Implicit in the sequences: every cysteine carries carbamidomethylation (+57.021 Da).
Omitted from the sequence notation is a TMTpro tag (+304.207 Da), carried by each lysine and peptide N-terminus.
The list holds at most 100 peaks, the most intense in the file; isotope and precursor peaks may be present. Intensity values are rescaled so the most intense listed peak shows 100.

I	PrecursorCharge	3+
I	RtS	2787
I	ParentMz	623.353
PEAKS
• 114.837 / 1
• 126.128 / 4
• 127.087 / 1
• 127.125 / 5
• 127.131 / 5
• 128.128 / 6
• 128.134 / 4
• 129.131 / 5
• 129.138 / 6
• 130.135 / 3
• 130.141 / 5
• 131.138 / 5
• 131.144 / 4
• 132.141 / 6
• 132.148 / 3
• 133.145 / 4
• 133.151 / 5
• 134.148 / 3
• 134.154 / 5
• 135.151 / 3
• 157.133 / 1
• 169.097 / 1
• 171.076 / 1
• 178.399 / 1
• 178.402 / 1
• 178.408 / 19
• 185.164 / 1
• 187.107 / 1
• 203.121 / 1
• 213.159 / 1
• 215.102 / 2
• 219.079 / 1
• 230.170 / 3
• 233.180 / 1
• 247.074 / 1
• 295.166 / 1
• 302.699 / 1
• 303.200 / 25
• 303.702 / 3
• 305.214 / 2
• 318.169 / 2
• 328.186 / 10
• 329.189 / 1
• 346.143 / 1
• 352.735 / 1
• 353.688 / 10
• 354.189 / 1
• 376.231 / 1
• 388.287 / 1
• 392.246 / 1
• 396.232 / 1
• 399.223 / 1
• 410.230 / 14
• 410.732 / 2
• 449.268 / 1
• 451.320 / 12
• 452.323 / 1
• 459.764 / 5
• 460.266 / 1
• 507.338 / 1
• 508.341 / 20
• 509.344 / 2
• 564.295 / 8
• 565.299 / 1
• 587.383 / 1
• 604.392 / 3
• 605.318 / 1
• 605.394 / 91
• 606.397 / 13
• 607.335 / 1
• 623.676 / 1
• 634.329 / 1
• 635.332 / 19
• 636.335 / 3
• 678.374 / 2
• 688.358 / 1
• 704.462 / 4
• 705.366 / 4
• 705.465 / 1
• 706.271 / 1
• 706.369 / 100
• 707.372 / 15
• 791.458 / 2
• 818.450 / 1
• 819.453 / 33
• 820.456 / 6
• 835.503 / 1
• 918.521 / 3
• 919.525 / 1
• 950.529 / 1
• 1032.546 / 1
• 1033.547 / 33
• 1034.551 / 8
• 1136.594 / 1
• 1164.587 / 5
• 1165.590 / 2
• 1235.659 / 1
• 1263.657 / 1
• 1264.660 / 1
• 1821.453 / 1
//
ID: SGDAAIVDMVPGK, probability 99%
Molecular formula: C69[13C]14H140N16[15N]4O25S
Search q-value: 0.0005
Assignments: 126.13: reporter | 127.13: reporter | 127.13: reporter | 128.13: reporter | 128.13: reporter | 129.13: reporter | 129.14: reporter | 130.14: reporter | 130.14: reporter | 131.14: reporter | 131.14: reporter | 132.14: reporter | 132.15: reporter | 133.15: reporter | 133.15: reporter | 134.15: reporter | 134.15: reporter | 135.15: reporter | 185.16: internal IV-CO | 187.11: internal VD-CO | 213.16: internal IV | 215.10: internal VD | 219.08: internal DM-CO | 247.07: internal DM | 303.20: y3++ | 303.70: y3++ iso1 | 305.21: cleaved tag | 328.19: internal IVD | 329.19: internal IVD iso1 | 346.14: internal VDM | 352.74: y4++ | 392.25: b1+ | 399.22: internal AIVD | 449.27: b2+ | 451.32: y1+ | 452.32: y1+ iso1 | 508.34: y2+ | 509.34: y2+ iso1 | 564.30: b3+ | 565.30: b3+ iso1 | 587.38: y3-H2O+ | 605.39: y3+ | 606.40: y3+ iso1 | 607.34: a4+ | 635.33: b4+ | 636.34: b4+ iso1 | 678.37: a5+ | 688.36: b5-H2O+ | 704.46: y4+ | 705.47: y4+ iso1 | 706.37: b5+ | 707.37: b5+ iso1 | 791.46: a6+ | 819.45: b6+ | 820.46: b6+ iso1 | 835.50: y5+ | 918.52: b7+ | 919.53: b7+ iso1 | 950.53: y6+ | 1033.55: b8+ | 1034.55: b8+ iso1 | 1136.59: a9+ | 1164.59: b9+ | 1165.59: b9+ iso1 | 1235.66: a10+ | 1263.66: b10+ | 1264.66: b10+ iso1

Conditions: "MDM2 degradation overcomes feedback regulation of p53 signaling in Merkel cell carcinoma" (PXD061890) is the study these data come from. Source organism: Homo sapiens. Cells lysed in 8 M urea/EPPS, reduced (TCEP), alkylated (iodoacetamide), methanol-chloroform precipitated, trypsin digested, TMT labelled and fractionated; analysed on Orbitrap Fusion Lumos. Protease: trypsin. Mass spectrometer: Orbitrap Fusion Lumos. Fragmentation method: HCD.